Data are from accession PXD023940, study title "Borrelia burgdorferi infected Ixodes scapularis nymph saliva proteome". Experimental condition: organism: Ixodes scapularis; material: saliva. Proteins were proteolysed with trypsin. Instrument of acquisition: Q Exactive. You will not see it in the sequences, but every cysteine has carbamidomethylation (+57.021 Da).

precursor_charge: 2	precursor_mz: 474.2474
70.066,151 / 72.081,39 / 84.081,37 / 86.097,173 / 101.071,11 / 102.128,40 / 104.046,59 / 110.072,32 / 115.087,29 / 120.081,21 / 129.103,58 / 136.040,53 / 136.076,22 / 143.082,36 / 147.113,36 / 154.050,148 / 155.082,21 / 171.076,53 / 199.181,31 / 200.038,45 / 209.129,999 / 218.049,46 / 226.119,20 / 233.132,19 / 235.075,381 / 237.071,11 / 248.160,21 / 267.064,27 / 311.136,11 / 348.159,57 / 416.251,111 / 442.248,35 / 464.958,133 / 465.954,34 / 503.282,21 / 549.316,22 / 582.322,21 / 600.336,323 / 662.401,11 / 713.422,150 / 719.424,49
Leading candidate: SM[Oxidation]LPSPATK
Confidence: almost certain, 99%
Formula: C40H70N10O14S; Error: +0.9 ppm; Matched intensity: 45%; Cleavages seen: 6 of 8; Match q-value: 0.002; Measured neutral mass: 946.480 Da; Order not fixed by the main ion series: S1-M2, P6-A7
Explained peaks: 70.07 imm P, 84.08 imm K-NH3, 86.10 imm L/I, 129.10 y1-H2O, 147.11 y1, 171.08 b2-CH4SO, 235.08 b2, 248.16 y2, 348.16 b3, 416.25 y4, 442.25 p-CH4SO²⁺, 503.28 y5, 582.32 y6-H2O, 600.34 y6, 713.42 y7